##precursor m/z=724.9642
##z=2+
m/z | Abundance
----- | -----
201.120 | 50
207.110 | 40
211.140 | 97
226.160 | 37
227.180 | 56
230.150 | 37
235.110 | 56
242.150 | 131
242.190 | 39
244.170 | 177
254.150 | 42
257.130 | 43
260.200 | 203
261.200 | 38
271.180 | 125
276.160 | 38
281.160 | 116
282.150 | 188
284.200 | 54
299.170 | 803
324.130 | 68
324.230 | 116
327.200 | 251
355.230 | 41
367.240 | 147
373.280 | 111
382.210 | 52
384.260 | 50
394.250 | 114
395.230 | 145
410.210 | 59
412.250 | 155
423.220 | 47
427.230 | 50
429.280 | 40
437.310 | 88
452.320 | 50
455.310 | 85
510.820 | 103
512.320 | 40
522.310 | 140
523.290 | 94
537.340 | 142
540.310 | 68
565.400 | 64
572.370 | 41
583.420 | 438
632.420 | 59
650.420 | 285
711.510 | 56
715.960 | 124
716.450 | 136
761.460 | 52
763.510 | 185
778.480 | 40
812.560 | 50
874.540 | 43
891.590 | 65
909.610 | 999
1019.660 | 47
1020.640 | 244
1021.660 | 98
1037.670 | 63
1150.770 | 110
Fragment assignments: 260.200 = y2+ | 373.280 = y3+ | 583.420 = y5+ | 711.510 = y6+ | 812.560 = y7+ | 909.610 = y8+ | 455.310 = y8++ | 1037.670 = y9+ | 632.420 = y11++ | 299.170 = b3+ | 412.250 = b4+ | 540.310 = b5+ | 891.590 = y8-H2O+ | 1019.660 = y9-H2O+ | 1020.640 = y9-NH3+ | 510.820 = y9-NH3++ | 281.160 = b3-H2O+ | 394.250 = b4-H2O+ | 395.230 = b4-NH3+ | 522.310 = b5-H2O+ | 523.290 = b5-NH3+ | 271.180 = a3+ | 384.260 = a4+ | 512.320 = a5+ | 715.960 = prec-H2O++ | 716.450 = prec-NH3++ | 230.150 = TK internal | 242.150 = LQ internal | 324.230 = PII internal | 327.200 = PTK internal | 355.230 = LLQ internal | 437.310 = PIIL internal | 452.320 = KPII internal | 537.340 = PTKPI internal | 650.420 = PTKPII internal
First choice: QGLLQPTKPIILK
Certainty: high
Mods: none | Molecular formula: C68H121N17O17 | Theoretical neutral mass: 1447.9126 Da | Bond coverage: 9 of 12 | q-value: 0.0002 | Observed mass: 1447.914 Da | Residues whose order the peaks leave open: Q1-G2, P9-I10, L12-K13

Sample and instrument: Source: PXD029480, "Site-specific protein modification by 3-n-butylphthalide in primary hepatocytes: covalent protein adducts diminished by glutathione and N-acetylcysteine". This one is from Rattus norvegicus. The study compares the hepatotoxicity of 3-n-butylphthalide and its major metabolites in primary human and rat hepatocytes, and maps covalent protein adducts formed by the reactive metabolite 3-OH-NBP. It also tests whether glutathione or N-acetylcysteine reduces these adducts. The single deposited run appears to be a control sample from rat hepatocytes. Enzyme used for proteolysis: trypsin. For these measurements the instrument was Q Exactive HF-X.